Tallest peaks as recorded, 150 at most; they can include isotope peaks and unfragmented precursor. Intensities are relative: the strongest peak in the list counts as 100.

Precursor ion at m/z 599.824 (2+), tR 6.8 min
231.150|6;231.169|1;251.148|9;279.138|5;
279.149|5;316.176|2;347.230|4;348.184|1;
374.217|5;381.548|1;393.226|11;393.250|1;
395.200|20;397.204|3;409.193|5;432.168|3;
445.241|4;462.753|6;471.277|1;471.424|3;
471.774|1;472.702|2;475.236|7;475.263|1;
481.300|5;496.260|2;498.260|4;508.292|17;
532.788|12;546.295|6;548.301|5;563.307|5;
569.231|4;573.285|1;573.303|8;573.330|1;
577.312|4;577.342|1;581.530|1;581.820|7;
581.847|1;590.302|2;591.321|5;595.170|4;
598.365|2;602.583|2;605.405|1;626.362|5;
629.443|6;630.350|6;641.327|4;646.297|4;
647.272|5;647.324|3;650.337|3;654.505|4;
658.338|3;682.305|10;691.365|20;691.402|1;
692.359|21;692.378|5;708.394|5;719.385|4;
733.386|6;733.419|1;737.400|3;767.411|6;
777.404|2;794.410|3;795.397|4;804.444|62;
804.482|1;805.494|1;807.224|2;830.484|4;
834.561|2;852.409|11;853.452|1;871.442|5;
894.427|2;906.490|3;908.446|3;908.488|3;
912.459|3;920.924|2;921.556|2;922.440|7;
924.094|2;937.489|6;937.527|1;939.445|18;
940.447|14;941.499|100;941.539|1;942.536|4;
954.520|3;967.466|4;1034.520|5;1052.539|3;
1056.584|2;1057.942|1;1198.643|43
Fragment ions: y3+ (347.23), y6+ (691.37), y7+ (804.44), y8+ (941.50), b3+ (395.20), b4+ (508.29), b6+ (737.40), b7+ (852.41), b8+ (939.45), b9+ (1052.54), y5-NH3+ (573.29), b6-H2O+ (719.39), b8-NH3+ (922.44), b9-H2O+ (1034.52), prec-NH3++ (591.32), prec+ (1198.64), IH internal (251.15), b8+ isotope (940.45)
Candidates: {"[Carbamidomethyl]-SIHLTQDSLK": "tentative"}
Measured neutral mass: 1197.633 Da

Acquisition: Sample origin: Mus musculus. Conditions of this sample: method: nanoLC-MS/MS, timsTOF Pro. Peptides were produced with trypsin as the protease.